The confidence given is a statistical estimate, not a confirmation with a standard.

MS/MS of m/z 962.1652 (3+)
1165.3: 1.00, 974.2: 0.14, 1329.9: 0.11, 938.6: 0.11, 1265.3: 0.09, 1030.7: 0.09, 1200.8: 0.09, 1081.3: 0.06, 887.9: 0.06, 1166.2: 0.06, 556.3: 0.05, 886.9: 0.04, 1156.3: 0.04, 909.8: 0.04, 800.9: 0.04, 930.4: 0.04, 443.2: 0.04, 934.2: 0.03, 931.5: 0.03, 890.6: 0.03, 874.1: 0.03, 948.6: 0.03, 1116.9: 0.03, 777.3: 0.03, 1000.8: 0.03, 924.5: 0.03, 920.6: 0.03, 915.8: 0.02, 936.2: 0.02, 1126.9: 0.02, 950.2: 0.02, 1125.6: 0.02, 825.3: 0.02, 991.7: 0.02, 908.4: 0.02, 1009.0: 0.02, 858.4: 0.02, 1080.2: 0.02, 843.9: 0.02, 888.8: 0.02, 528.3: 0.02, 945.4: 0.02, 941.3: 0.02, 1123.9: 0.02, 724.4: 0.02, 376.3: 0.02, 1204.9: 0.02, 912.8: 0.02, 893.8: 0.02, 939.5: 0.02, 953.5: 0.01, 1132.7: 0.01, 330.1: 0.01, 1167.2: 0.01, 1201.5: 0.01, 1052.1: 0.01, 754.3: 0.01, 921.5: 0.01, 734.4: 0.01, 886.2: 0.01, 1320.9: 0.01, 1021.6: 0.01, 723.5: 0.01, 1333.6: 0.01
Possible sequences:
#1 IIEEAPATIATPAVFEHMEQC(+57.02)AVK(+229.16) | very likely, 90%
Chemical formula: C125[13C]4H207N30[15N]O39S2
Calculated monoisotopic mass: 2883.4713 Da
Precursor mass error: +0.8 ppm
Bonds covered: 8 of 23
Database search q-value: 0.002
Species: Homo sapiens
Order not shown by the fragments: A7-T8, A10-T11, P12-K24
Peak annotations:
1165.3: 1.00 (y19++), 974.2: 0.14 (y15++), 1329.9: 0.11 (y22++), 938.6: 0.11 (b9 or y14++), 1265.3: 0.09 (y21++), 1030.7: 0.09 (y16++), 1200.8: 0.09 (y20++), 1081.3: 0.06 (unknown), 887.9: 0.06 (y13++), 1166.2: 0.06 (unknown), 556.3: 0.05 (b5), 886.9: 0.04 (unknown), 1156.3: 0.04 (unknown), 909.8: 0.04 (unknown), 800.9: 0.04 (y20+++), 930.4: 0.04 (unknown), 443.2: 0.04 (unknown), 934.2: 0.03 (unknown), 931.5: 0.03 (unknown), 890.6: 0.03 (unknown), 874.1: 0.03 (unknown), 948.6: 0.03 (unknown), 1116.9: 0.03 (y18++), 777.3: 0.03 (y19+++), 1000.8: 0.03 (unknown), 924.5: 0.03 (unknown), 920.6: 0.03 (b9-H2O), 915.8: 0.02 (unknown), 936.2: 0.02 (unknown), 1126.9: 0.02 (unknown), 950.2: 0.02 (unknown), 1125.6: 0.02 (unknown), 825.3: 0.02 (b8), 991.7: 0.02 (b10-H2O), 908.4: 0.02 (unknown), 1009.0: 0.02 (unknown), 858.4: 0.02 (unknown), 1080.2: 0.02 (unknown), 843.9: 0.02 (unknown), 888.8: 0.02 (unknown), 528.3: 0.02 (unknown), 945.4: 0.02 (unknown), 941.3: 0.02 (unknown), 1123.9: 0.02 (unknown), 724.4: 0.02 (unknown), 376.3: 0.02 (unknown), 1204.9: 0.02 (unknown), 912.8: 0.02 (unknown), 893.8: 0.02 (unknown), 939.5: 0.02 (unknown), 953.5: 0.01 (unknown), 1132.7: 0.01 (unknown), 330.1: 0.01 (unknown), 1167.2: 0.01 (unknown), 1201.5: 0.01 (unknown), 1052.1: 0.01 (unknown), 754.3: 0.01 (unknown), 921.5: 0.01 (b9-H2O isotope), 734.4: 0.01 (unknown), 886.2: 0.01 (unknown), 1320.9: 0.01 (unknown), 1021.6: 0.01 (unknown), 723.5: 0.01 (unknown), 1333.6: 0.01 (unknown)

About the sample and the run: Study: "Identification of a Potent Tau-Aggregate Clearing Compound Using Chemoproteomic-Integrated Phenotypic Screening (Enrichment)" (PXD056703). Origin (species): Homo sapiens. Experimental condition: strain: SH-SY5Y; material: cell lysate; extract: streptavidin enrichment of probe-labelled proteins. Digest: trypsin. Fragmentation was carried out by CID, with Orbitrap Fusion Lumos as the instrument. Fragment m/z values are accurate only to about 0.5.